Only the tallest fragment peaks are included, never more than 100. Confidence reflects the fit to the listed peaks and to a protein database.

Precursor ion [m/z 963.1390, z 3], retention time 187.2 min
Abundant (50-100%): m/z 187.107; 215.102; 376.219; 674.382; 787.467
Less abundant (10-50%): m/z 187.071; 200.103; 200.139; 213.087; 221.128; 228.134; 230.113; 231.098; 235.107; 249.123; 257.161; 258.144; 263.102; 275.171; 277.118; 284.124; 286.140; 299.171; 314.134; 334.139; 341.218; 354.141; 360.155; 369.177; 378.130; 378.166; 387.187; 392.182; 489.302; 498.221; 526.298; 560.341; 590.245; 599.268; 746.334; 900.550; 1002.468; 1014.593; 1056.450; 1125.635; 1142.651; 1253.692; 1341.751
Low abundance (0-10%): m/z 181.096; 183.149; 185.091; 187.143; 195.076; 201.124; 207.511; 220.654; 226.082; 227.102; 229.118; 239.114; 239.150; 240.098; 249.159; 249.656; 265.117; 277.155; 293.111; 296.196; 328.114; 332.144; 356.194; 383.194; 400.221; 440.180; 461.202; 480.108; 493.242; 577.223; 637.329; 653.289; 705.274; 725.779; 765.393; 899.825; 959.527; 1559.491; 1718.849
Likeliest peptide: DVATETFEYLDFDAQQNLLNALTQK
P(correct): 99%
PTMs: none
Molecular formula: C128H195N31O45
Theoretical neutral mass: 2886.3923 Da
Error: +1.0 ppm
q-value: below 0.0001
Protein: Magnesium transporter MgtE (mgtE, Q8KBD4)
Neutral mass: 2886.395 Da
Residues the ladder does not order: D1-V2, E5-Y9, L10-D13, A14-Q15, Q24-K25
Peak annotations: [(275.171, "y2"), (376.219, "y3"), (489.302, "y4"), (560.341, "y5"), (674.382, "y6"), (787.467, "y7"), (900.550, "y8"), (1014.593, "y9"), (1142.651, "y10"), (1341.751, "y12"), (215.102, "b2"), (286.140, "b3"), (387.187, "b4"), (1056.450, "b9"), (257.161, "y2-H2O"), (1125.635, "y10-NH3"), (1253.692, "y11-NH3"), (369.177, "b4-H2O"), (498.221, "b5-H2O"), (599.268, "b6-H2O"), (746.334, "b7-H2O"), (187.107, "a2"), (258.144, "a3"), (187.071, "internal DA"), (200.103, "internal AQ"), (200.139, "internal NL-CO"), (201.124, "internal LD-CO"), (213.087, "internal TE-H2O"), (221.128, "internal TF-CO"), (228.134, "internal NL"), (229.118, "internal LD"), (230.113, "internal TQ"), (231.098, "internal TE"), (235.107, "internal DF-CO"), (249.123, "internal TF"), (249.159, "internal YL-CO"), (263.102, "internal DF"), (265.117, "internal EY-CO"), (277.118, "internal FE"), (277.155, "internal YL"), (293.111, "internal EY"), (299.171, "internal LNA"), (314.134, "internal TET-H2O"), (332.144, "internal TET"), (334.139, "internal FDA"), (341.218, "internal NLL"), (356.194, "internal QNL"), (360.155, "internal ETF-H2O"), (378.130, "internal DFD"), (378.166, "internal ETF"), (392.182, "internal YLD"), (400.221, "internal NALT"), (440.180, "internal FEY")]

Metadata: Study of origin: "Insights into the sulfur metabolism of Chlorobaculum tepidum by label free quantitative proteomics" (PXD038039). The sample under study is from Chlorobaculum tepidum TLS. Protein digestion was performed with trypsin. Ions fragmented via HCD.